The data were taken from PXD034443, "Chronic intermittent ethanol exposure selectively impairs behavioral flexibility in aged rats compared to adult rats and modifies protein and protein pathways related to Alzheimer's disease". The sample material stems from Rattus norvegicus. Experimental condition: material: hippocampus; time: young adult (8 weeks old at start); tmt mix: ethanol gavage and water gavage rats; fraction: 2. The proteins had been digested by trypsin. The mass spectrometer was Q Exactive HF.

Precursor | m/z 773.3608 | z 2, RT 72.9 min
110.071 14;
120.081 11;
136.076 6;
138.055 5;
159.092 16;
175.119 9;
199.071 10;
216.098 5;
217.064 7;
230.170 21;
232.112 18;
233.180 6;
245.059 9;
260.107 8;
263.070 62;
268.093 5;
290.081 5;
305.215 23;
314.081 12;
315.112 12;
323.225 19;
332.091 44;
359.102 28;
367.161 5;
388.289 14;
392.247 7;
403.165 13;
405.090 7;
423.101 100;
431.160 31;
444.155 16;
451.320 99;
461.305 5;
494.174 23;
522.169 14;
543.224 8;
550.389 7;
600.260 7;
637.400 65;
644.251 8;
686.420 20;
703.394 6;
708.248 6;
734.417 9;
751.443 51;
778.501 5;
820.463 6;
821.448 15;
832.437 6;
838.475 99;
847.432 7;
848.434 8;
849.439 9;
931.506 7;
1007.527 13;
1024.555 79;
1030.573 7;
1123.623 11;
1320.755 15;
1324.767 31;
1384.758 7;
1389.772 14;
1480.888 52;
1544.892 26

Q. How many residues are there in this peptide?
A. It has 9 residues.

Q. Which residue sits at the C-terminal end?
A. That is lysine (K).

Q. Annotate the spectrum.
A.
b3: 423.101
y1: 451.320
y4: 838.475
y5: 1024.555
y2: 637.400
b2: 263.070
y3: 751.443
b3-64: 359.102
tag ion: 305.215
a4: 494.174
internal-C[+57.0215]V-28: 232.112
imm. W: 159.092
y4-17: 821.448
b4: 522.169
y5-17: 1007.527
y6: 1123.623
b2-64: 199.071
b2-18: 245.059
y3-17: 734.417
b5-64: 644.251
internal-C[+57.0215]V: 260.107
b3-18: 405.090
b5: 708.248
y4-18: 820.463

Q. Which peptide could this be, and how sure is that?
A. M[+15.9949]DC[+57.0215]VWSNWK[+304.2071] (prob. 99%)

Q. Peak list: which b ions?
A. b2, b3, b4 and b5.

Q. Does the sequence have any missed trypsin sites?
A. No missed sites.